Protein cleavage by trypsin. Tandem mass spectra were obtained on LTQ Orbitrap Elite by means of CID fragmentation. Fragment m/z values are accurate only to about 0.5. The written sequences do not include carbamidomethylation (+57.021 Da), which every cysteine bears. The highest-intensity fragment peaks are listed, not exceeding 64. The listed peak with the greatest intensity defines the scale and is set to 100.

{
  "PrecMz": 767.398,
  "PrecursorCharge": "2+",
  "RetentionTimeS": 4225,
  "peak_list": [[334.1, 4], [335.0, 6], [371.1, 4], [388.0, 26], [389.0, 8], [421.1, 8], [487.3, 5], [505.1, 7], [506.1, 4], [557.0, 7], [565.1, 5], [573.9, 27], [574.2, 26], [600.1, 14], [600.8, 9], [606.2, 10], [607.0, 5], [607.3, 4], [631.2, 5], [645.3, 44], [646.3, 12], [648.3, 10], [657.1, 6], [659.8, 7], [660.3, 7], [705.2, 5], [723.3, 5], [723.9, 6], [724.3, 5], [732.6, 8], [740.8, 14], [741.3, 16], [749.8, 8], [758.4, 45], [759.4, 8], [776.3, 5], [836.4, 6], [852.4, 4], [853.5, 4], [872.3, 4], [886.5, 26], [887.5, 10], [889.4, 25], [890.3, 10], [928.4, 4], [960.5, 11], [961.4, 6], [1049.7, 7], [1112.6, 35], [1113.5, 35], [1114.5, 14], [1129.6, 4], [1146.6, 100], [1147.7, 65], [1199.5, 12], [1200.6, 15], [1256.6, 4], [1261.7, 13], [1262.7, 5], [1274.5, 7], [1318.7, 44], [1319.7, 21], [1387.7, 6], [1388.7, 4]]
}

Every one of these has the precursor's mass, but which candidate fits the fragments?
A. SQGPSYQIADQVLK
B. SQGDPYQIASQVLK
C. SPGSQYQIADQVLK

It is B, SQGDPYQIASQVLK. Tally of matched b and y ions: 8 for A, 20 for B and 4 for C.

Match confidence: high, 99%
Ion assignments:
b4-NH3	371.1
b4	388.0
b4 isotope	389.0
y4	487.3
y10 2+	573.9
b6-NH3	631.2
y6	645.3
y6 isotope	646.3
b6	648.3
y12 2+	659.8
y13 2+	723.9
b7	776.3
b8-NH3	872.3
y8	886.5
y8 isotope	887.5
b8	889.4
b8 isotope	890.3
b9	960.5
b9 isotope	961.4
y9	1049.7
y10-NH3	1129.6
y10	1146.6
y10 isotope	1147.7
b12-H2O	1256.6
y11	1261.7
y11 isotope	1262.7
b12	1274.5
y12	1318.7
y12 isotope	1319.7
b13	1387.7
b13 isotope	1388.7